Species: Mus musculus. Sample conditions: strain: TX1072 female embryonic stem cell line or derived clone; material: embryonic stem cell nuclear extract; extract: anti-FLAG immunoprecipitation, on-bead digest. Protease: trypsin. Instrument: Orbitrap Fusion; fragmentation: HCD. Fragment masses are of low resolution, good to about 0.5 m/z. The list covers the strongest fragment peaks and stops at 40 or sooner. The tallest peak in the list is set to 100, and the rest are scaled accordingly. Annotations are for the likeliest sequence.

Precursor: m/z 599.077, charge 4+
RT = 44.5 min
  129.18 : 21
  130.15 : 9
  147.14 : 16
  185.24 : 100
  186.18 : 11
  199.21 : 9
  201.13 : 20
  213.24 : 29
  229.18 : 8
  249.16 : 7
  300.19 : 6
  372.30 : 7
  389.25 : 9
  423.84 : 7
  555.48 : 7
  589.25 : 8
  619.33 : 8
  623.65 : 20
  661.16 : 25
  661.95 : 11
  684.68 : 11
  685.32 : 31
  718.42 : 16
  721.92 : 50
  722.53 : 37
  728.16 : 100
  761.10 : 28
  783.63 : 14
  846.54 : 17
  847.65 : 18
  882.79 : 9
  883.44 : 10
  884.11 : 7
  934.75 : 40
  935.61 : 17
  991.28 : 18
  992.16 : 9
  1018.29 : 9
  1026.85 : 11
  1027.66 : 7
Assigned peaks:
* 147.14 = y1+ +K
* 389.25 = y3+ +NK
* 619.33 = y5+ +DD
* 718.42 = y6+ +V
* 846.54 = y7+ +K
* 423.84 = y7++
* 847.65 = y14++
* 883.44 = y15++ +A
* 589.25 = y15+++
* 934.75 = y16++ +C
* 623.65 = y16+++
* 991.28 = y17++ +L
* 1026.85 = y18++ +A
* 728.16 = y19+++ +E
* 761.10 = y20+++ +V
* 213.24 = b2+ +LV
* 129.18 = y1-H2O+
* 372.30 = y3-NH3+
* 185.24 = a2+
* 661.16 = y17+++ or b12++
Best hit: LVEALCAEHQINLIKVDDNKK (0.99)
PTMs: none; Molecular formula: C104H177N29O33S; Calculated mass: 2392.2784 Da; Intensity explained: 64%; Bond coverage: 12 of 20; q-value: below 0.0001; Protein match: Small ribosomal subunit protein eS12 (Rps12, P63323); Residues: 64-84; Measured neutral mass: 2392.279 Da